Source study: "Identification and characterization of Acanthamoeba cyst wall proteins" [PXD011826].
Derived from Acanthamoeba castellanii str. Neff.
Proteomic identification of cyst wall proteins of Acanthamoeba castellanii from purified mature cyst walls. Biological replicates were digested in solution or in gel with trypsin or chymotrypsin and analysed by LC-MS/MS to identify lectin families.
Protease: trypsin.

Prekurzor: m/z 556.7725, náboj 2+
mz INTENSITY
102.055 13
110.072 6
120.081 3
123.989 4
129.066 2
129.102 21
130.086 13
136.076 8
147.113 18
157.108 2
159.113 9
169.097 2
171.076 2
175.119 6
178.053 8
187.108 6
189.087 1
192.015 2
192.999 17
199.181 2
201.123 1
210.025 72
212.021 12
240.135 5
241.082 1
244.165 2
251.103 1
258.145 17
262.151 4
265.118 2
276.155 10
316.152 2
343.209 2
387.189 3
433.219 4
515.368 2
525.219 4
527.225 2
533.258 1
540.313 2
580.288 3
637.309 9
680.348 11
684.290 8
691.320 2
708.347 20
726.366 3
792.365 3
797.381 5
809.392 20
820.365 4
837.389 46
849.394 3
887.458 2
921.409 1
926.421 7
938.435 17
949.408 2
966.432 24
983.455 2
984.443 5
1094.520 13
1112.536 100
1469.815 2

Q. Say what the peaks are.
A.
m/z 102.055: Imm-E
m/z 120.081: Imm-F
m/z 129.102: y1-H2O
m/z 130.086: y1-NH3
m/z 147.113: y1
m/z 258.145: y2-H2O
m/z 276.155: y2
m/z 387.189: y3-H2O
m/z 433.219: b3
m/z 533.258: y5
m/z 580.288: b4
m/z 637.309: b5
m/z 680.348: a6
m/z 691.320: b6-NH3
m/z 708.347: b6
m/z 809.392: a7
m/z 820.365: b7-NH3
m/z 837.389: b7
m/z 938.435: a8
m/z 949.408: b8-NH3
m/z 966.432: b8
m/z 1112.536: precursor

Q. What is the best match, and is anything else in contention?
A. RFEFGAEEK
Certainty: 0.99

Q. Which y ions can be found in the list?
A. y1, y2 and y5.

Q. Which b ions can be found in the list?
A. b3, b4, b5, b6, b7 and b8.

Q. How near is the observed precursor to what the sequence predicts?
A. Calculated m/z: 556.7722; error: +0.6 ppm.

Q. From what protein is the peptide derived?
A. HMG (High mobility group) box domain containing protein (ACA1_275450, L8GTB3), residues 54 to 62.